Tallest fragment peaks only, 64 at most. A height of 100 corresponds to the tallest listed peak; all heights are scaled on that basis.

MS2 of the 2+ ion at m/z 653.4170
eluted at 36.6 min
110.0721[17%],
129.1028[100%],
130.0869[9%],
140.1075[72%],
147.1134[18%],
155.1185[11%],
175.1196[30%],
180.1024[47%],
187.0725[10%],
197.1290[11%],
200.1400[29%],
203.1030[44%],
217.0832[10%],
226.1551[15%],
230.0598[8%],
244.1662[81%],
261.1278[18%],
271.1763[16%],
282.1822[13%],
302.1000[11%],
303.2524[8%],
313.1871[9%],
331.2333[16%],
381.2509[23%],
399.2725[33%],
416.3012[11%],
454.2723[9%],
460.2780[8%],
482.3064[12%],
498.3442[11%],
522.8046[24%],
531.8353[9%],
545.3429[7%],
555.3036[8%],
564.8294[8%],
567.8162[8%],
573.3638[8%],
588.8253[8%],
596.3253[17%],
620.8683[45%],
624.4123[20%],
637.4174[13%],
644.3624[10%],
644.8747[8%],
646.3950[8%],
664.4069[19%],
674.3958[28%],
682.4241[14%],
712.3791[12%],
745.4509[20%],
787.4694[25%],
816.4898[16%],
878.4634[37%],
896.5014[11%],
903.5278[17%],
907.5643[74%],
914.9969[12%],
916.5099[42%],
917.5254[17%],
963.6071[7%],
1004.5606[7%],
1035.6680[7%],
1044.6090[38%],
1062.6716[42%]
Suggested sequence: KAAKPSVPK[+56.0262]VPK
Confidence: very likely, 90%
Mods: propionylation on K9 | Molecular formula: C61H108N16O15 | Theoretical neutral mass: 1304.8180 Da | Precursor mass error: +1.1 ppm | Matched intensity: 40% | Bonds covered: 7 of 11 | From protein: Histone H1.10 (H1-10, Q92522) | Position in protein: 199-210
Interpreted peaks:
y_1-H2O	129.10
y_1-NH3	130.09
y_1	147.11
b_2	200.14
y_2-H2O	226.16
y_2	244.17
b_3	271.18
internal-KPS	313.19
internal-VPK[+56.0262]	381.25
b_4	399.27
b_9 2+	482.31
b_10 2+	531.84
y_10-NH3 2+	545.34
y_5	624.41
b_7-H2O	664.41
b_7	682.42
y_8	907.56
b_9	963.61
y_9	1035.67
b_10	1062.67

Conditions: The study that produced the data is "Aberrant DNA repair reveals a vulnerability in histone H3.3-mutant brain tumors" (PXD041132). Sample: Homo sapiens. The sample: strain: U2OS; material: cells (histone gel bands from total extract). Peptides were generated by digestion with trypsin. Note that the data were acquired on Q Exactive HF with HCD fragmentation.